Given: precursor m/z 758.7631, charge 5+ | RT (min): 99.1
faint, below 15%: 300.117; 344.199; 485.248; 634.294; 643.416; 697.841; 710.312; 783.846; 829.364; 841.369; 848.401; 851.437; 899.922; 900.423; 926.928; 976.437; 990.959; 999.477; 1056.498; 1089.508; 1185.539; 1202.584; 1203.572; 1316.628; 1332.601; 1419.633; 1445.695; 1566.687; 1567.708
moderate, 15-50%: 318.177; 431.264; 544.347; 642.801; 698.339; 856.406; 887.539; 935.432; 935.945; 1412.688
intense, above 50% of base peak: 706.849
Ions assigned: 300.117 is internal PSD, 318.177 is y3, 344.199 is internal PFV, 431.264 is y4, 544.347 is y5, 643.416 is y6, 697.841 is y12-H2O^2+, 698.339 is y12-NH3^2+, 706.849 is y12^2+, 710.312 is b11^2+, 783.846 is b12^2+, 856.406 is y15^2+, 887.539 is y8, 899.922 is y16^2+, 900.423 is y16^2+ 13C, 926.928 is y17-NH3^2+, 935.432 is y17^2+, 990.959 is y18-NH3^2+, 999.477 is y18^2+, 1412.688 is y12, 1419.633 is b11, 1566.687 is b12
Candidate sequences:
- SFENLNNWREEFLIQASPSDPENFPFVLIGNK with a calcium ion in place of two protons (+37.947 Da); the site is not settled - 0.40

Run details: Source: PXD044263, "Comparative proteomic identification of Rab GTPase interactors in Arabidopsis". The sample analysed here came from Arabidopsis thaliana. The study sought candidate interactors of post-Golgi Rab GTPases in Arabidopsis roots. GFP-tagged RAB-A5c, RAB-A2a and RAB-G3f were pulled down with anti-GFP beads from crosslinked microsomes, with untagged wild-type Col-0 plants as control, about three replicates per line. Interactor lists were ranked by comparing the proteomes. Recorded for this sample: strain: Col-0; material: roots; treatment: naphthyl acetic acid; dose: 5 µM; time: 3 days after treatment (17 days growth); medium: 0.3x Murashige and Skoog, 1% sucrose, liquid; extract: anti-GFP co-immunoprecipitation of crosslinked microsomes. Proteins were digested with trypsin. Instrument = Q Exactive.